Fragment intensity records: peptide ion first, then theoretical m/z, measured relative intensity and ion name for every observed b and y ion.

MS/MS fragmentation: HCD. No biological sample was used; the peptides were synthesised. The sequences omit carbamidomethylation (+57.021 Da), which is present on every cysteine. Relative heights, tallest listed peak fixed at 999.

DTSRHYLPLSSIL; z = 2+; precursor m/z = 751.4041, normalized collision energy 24
132.102   28 "y1"
245.186   84 "y2"
332.218   14 "y3"
419.250   42 "y4"
437.214   98 "b7++"
460.215   28 "b4"
485.741   98 "b8++"
542.283   310 "b9++"
585.799   267 "b10++"
597.274   42 "b5"
629.315   422 "b11++"
629.387   422 "y6"
685.857   408 "b12++"
693.891   42 "y12++"
760.337   155 "b6"
873.421   999 "b7"
1083.558   98 "b9"
1170.590   42 "b10"
1257.622   56 "b11"

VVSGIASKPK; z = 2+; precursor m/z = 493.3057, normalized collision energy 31
147.113   10 "y1"
199.144   340 "b2"
244.166   80 "y2"
286.176   40 "b3"
322.211   20 "y6++"
343.198   30 "b4"
350.721   10 "y7++"
372.261   40 "y3"
394.237   140 "y8++"
443.771   80 "y9++"
456.282   10 "b5"
459.293   70 "y4"
530.330   240 "y5"
643.414   50 "y6"
700.435   140 "y7"
787.467   999 "y8"
886.536   70 "y9"

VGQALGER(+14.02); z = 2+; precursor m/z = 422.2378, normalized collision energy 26
157.097   180 "b2"
189.135   100 "y1"
244.645   80 "y4++"
285.156   300 "b3"
318.177   40 "y2"
344.193   90 "y6++"
356.193   130 "b4"
372.704   30 "y7++"
375.199   699 "y3"
469.277   30 "b5"
488.283   619 "y4"
559.320   999 "y5"
687.378   220 "y6"
744.400   809 "y7"

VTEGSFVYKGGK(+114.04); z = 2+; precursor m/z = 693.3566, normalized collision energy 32
201.123   330 "b2"
261.156   250 "y1"
318.177   150 "y2"
330.166   30 "b3"
375.199   280 "y3"
387.187   40 "b4"
456.751   10 "y7++"
474.219   90 "b5"
500.267   30 "y8++"
503.294   559 "y4"
528.777   20 "y9++"
593.299   80 "y10++"
621.288   60 "b6"
643.822   40 "y11++"
666.357   999 "y5"
720.356   20 "b7"
765.425   509 "y6"
912.494   470 "y7"
999.526   280 "y8"
1056.547   569 "y9"
1125.557   20 "b11"
1185.590   300 "y10"
1286.638   80 "y11"

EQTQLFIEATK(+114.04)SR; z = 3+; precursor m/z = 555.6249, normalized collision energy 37
175.119   110 "y1"
258.108   80 "b2"
262.151   190 "y2"
303.172   50 "y4++"
338.690   20 "y5++"
359.156   20 "b3"
487.215   60 "b4"
504.289   230 "y3"
600.299   150 "b5"
605.337   470 "y4"
676.374   849 "y5"
702.362   30 "b11++"
747.367   70 "b6"
805.416   999 "y6"
918.500   360 "y7"
1065.569   170 "y8"
1178.653   70 "y9"

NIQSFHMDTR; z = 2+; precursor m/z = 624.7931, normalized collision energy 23
175.119   30 "y1"
228.134   190 "b2"
276.167   999 "y2"
356.193   100 "b3"
391.194   40 "y3"
443.225   60 "b4"
447.200   20 "y7++"
511.230   380 "y8++"
522.234   80 "y4"
567.772   110 "y9++"
659.293   190 "y5"
727.352   50 "b6"
806.361   120 "y6"
858.393   40 "b7"
893.393   360 "y7"
973.420   659 "b8"
1021.452   430 "y8"

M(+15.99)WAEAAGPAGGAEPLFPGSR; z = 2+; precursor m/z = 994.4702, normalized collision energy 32
175.119   60 "y1"
334.122   480 "b2"
405.159   450 "b3"
416.225   969 "y4"
534.202   160 "b4"
563.294   190 "y5"
605.239   130 "b5"
676.276   50 "b6"
773.430   679 "y7"
792.394   150 "y17++"
902.473   110 "y8"
973.510   100 "y9"
1030.532   180 "y10"
1087.553   290 "y11"
1158.590   80 "y12"
1255.643   719 "y13"
1312.664   999 "y14"
1383.702   519 "y15"
1454.739   330 "y16"
1583.781   320 "y17"
1654.818   150 "y18"

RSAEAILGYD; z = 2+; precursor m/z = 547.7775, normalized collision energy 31
134.045   50 "y1"
297.108   260 "y2"
314.674   50 "b6++"
315.178   20 "b3"
354.130   60 "y3"
371.216   80 "b7++"
399.727   40 "b8++"
444.220   40 "b4"
467.214   50 "y4"
515.257   170 "b5"
628.341   569 "b6"
741.425   390 "b7"
798.447   999 "b8"
961.510   40 "b9"